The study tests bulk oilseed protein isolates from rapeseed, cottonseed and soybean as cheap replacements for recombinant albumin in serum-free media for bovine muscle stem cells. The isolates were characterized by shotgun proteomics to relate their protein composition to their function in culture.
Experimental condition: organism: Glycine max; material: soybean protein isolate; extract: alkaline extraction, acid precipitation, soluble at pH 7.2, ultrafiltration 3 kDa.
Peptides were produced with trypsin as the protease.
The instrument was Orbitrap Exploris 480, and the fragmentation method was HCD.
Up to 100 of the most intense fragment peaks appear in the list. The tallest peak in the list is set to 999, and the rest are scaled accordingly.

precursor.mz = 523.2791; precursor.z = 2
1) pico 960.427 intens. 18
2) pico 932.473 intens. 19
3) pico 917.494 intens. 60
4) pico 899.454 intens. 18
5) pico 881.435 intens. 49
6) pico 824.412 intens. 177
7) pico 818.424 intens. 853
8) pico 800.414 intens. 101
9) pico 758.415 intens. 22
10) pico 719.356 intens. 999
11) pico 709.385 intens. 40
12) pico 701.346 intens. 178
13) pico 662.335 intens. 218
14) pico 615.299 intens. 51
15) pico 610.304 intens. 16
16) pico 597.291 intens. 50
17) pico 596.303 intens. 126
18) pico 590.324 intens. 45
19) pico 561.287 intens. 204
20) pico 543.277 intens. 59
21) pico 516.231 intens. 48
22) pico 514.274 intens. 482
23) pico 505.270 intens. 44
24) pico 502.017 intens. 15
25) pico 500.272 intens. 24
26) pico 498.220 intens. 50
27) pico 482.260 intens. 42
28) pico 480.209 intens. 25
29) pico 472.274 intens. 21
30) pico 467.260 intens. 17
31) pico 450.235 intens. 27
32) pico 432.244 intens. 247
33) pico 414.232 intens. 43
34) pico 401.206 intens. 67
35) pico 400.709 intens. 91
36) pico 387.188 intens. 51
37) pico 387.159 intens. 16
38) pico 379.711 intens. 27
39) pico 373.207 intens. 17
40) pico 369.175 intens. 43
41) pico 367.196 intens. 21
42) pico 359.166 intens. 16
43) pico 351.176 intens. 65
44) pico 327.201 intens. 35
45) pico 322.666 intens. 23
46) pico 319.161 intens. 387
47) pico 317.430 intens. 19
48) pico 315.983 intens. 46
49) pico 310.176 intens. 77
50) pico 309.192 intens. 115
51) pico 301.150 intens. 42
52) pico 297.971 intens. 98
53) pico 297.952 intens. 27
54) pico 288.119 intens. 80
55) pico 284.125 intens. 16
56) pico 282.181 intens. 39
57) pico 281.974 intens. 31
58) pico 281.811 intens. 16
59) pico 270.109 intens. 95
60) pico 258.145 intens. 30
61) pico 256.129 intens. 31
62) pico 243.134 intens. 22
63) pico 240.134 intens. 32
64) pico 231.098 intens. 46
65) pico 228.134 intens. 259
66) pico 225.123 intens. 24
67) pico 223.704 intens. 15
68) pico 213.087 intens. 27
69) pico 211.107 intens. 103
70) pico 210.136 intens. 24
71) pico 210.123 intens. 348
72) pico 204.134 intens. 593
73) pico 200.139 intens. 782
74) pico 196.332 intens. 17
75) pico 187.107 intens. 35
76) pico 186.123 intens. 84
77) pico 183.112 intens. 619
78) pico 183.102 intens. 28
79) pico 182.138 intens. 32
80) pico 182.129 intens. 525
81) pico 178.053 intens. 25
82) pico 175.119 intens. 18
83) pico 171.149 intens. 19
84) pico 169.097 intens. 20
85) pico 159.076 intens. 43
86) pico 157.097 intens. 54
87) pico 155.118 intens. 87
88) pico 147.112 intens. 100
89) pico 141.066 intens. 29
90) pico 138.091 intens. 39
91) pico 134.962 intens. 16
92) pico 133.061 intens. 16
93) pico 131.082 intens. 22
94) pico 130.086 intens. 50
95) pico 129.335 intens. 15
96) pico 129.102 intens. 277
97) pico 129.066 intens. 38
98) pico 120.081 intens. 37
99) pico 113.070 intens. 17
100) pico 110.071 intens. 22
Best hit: QVVGTELDGK
Confidence: 99%
PTMs: none
Molecular formula: C44H76N12O17
Mass error: -1.4 ppm
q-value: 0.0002
Protein: Superoxide dismutase [Fe], chloroplastic (SODB, P28759)
Protein's organism: Glycine max
Observed mass: 1044.544 Da
Annotation: [(719.356, "y7"), (818.424, "y8"), (200.139, "a2"), (204.134, "y2"), (514.274, "prec-H2O²⁺"), (319.161, "y3"), (210.123, "b2-H2O"), (129.102, "y1-H2O"), (228.134, "b2"), (432.244, "y4"), (662.335, "y6"), (561.287, "y5"), (701.346, "y7-H2O"), (824.412, "b8-H2O"), (596.303, "b6-H2O"), (309.192, "b3-H2O"), (211.107, "b2-NH3"), (800.414, "y8-H2O"), (147.112, "y1"), (270.109, "internal GTE-H2O"), (400.709, "y8-H2O²⁺"), (186.123, "y2-H2O"), (288.119, "internal GTE"), (310.176, "b3-NH3"), (401.206, "y8-NH3²⁺"), (351.176, "y7-H2O²⁺"), (917.494, "y9"), (543.277, "y5-H2O"), (157.097, "internal VG"), (387.188, "internal VGTE"), (130.086, "y1-NH3"), (597.291, "b6-NH3"), (881.435, "b9-H2O"), (231.098, "internal TE"), (159.076, "internal GT"), (414.232, "y4-H2O"), (301.150, "y3-H2O"), (709.385, "b7-H2O"), (187.107, "y2-NH3"), (327.201, "b3"), (240.134, "internal VGT-H2O"), (258.145, "internal VGT"), (141.066, "internal GT-H2O"), (213.087, "internal TE-H2O"), (225.123, "internal EL-H2O"), (322.666, "y6-H2O²⁺"), (243.134, "internal EL"), (131.082, "internal GT-CO"), (367.196, "b4-NH3"), (899.454, "b9"), (467.260, "b5-H2O")]